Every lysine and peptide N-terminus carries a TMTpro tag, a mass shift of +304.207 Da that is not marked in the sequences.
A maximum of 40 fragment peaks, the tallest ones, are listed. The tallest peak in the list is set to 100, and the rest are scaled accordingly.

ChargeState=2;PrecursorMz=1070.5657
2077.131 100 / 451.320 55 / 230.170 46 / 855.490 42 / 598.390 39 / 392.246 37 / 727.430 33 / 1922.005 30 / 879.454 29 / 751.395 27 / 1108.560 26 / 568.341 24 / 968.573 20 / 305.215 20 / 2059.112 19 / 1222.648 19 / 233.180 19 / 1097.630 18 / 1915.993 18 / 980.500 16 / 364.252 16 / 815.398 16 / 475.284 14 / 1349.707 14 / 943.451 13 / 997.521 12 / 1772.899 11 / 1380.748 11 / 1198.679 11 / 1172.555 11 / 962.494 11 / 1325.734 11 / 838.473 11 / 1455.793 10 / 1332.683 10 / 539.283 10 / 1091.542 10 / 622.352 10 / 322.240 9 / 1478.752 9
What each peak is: 451.32 (y1), 598.39 (y2), 727.43 (y3), 855.49 (y4), 968.57 (y5), 1325.73 (y8), 392.25 (b1), 539.28 (b2), 815.40 (b4), 943.45 (b5), 1172.56 (b7), 475.28 (b2-CH4SO), 622.35 (b3-CH4SO), 751.40 (b4-CH4SO), 879.45 (b5-CH4SO), 980.50 (b6-CH4SO), 1108.56 (b7-CH4SO), 1349.71 (b9-CH4SO), 1478.75 (b10-CH4SO), 364.25 (a1), 305.22 (cleaved tag)
Top candidate: SM[Oxidation]FEQTQIQEFK (99%)
PTMs: oxidation on M2; Molecular formula: C83[13C]14H152N18[15N]4O29S; Calculated mass: 2139.1167 Da; Error: +0.1 ppm; Backbone bonds with an ion: 9 of 11; Cleavage: one end was not made by the enzyme

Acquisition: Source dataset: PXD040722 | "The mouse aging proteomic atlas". Source organism: Mus musculus. The sample: strain: C57BL/6J; genotype: wild type; mixed in run: ages 6, 15, 24 and 30 months. Proteins were digested with trypsin. The instrument used was Orbitrap Fusion Lumos.